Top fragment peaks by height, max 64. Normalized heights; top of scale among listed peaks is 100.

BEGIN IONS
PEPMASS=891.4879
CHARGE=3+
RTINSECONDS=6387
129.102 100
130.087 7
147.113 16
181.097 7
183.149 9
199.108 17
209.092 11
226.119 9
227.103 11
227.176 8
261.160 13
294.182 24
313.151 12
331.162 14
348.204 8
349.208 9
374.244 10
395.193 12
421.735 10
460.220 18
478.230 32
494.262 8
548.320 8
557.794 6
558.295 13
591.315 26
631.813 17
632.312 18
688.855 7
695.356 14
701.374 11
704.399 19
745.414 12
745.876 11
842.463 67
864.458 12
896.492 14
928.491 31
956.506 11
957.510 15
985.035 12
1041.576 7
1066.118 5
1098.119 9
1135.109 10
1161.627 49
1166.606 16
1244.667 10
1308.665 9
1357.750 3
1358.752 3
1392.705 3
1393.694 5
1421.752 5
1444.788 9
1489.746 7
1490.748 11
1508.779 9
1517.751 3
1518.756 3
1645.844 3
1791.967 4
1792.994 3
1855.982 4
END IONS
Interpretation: SDKFLIIPLHSLM(ox)PTVNQTQVFK
Match confidence: 0.99
Explained intensity: 63%
Bonds covered: 14 of 22
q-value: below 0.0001
Source protein: ATP-dependent DNA/RNA helicase DHX36 (DHX36, Q9H2U1)
Organism: Homo sapiens
Observed mass: 2671.442 Da
Order not fixed by the main ion series: S1-K3, P8-L9, P14-V16, N17-T19, Q20-V21
Ion assignments: y1 147.113; y2 294.182; y4++ 261.160; y7 864.458; y10 1161.627; y11 1308.665; y12 1421.752; y13 1508.779; y14 1645.844; y16 1855.982; y16++ 928.491; y17++ 985.035; y18++ 1041.576; y19++ 1098.119; b3 331.162; b4 478.230; b5 591.315; b6 704.399; y1-H2O 129.102; y1-NH3 130.087; y11-CH4SO 1244.667; y12-CH4SO 1357.750; y13-CH4SO 1444.788; y19-CH4SO++ 1066.118; b3-H2O 313.151; b4-H2O 460.220; b16-NH3 1791.967; b16-NH3++ 896.492; internal PT-H2O 181.097; internal PT 199.108; internal LI 227.176; internal PLH 348.204; internal FLI 374.244; internal PLHSL 548.320; internal PLHSLM(ox) 695.356; y12-CH4SO 13C 1358.752

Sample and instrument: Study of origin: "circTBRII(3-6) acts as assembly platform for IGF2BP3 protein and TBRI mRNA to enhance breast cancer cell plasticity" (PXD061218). The origin of the sample is Homo sapiens. Sample conditions: strain: MDA-MB-231; material: cell lysate; extract: RNA pull-down with biotinylated antisense probe, on-bead tryptic digest. The digesting enzyme was trypsin. Instrument: Orbitrap Exploris 480 (fragmentation by HCD).